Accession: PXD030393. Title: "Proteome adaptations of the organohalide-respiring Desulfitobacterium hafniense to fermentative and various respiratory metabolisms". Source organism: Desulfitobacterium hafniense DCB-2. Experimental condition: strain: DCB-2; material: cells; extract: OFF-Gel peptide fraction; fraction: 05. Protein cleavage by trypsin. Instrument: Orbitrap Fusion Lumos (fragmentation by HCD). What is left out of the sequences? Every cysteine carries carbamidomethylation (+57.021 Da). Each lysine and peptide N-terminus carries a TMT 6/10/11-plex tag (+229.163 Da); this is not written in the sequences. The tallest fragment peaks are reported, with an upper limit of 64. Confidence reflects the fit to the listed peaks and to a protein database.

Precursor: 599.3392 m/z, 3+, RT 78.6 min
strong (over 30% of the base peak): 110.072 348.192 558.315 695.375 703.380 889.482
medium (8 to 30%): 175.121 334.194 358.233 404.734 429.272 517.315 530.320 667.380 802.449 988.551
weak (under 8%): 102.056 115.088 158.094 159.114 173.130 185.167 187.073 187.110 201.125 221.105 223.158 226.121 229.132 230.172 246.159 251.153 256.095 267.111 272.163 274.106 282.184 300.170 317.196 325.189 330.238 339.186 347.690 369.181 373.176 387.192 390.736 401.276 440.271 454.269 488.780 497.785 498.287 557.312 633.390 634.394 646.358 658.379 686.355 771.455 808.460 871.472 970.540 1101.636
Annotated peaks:
| m/z | ion |
|---|---|
| 175.121 | y1 |
| 246.159 | y2 |
| 317.196 | y3 |
| 517.315 | y5 |
| 646.358 | y6 |
| 703.380 | y7 |
| 802.449 | y8 |
| 889.482 | y9 |
| 988.551 | y10 |
| 1101.636 | y11 |
| 358.233 | b1 |
| 429.272 | b2 |
| 558.315 | b3 |
| 695.375 | b4 |
| 348.192 | b4++ |
| 808.460 | b5 |
| 404.734 | b5++ |
| 454.269 | b6++ |
| 497.785 | b7++ |
| 158.094 | y1-NH3 |
| 229.132 | y2-NH3 |
| 300.170 | y3-NH3 |
| 686.355 | y7-NH3 |
| 871.472 | y9-H2O |
| 970.540 | y10-H2O |
| 339.186 | b4-H2O++ |
| 488.780 | b7-H2O++ |
| 330.238 | a1 |
| 401.276 | a2 |
| 530.320 | a3 |
| 667.380 | a4 |
| 159.114 | int VS-CO |
| 173.130 | int SL-CO |
| 187.073 | int GE |
| 187.110 | int VS |
| 201.125 | int SL |
| 223.158 | int HL-CO |
| 251.153 | int HL |
| 256.095 | int GES-H2O |
| 267.111 | int EH |
| 272.163 | int SLA |
| 274.106 | int GES |
| 373.176 | int SVGE |
| 387.192 | int GESL |
| 102.056 | imm E |
| 110.072 | imm H |
| 230.172 | tag ion |
| 498.287 | b7++ iso1 |
Match: QAEHLVSVGESLAAR (confidence 0.99)
PTMs: only the fixed ones
Theoretical neutral mass: 1794.9791 Da
Error: +9.3 ppm
Backbone bonds with an ion: 13 of 14
Protein's organism: Desulfitobacterium hafniense
Neutral mass: 1794.996 Da
Order not shown by the fragments: S11-L12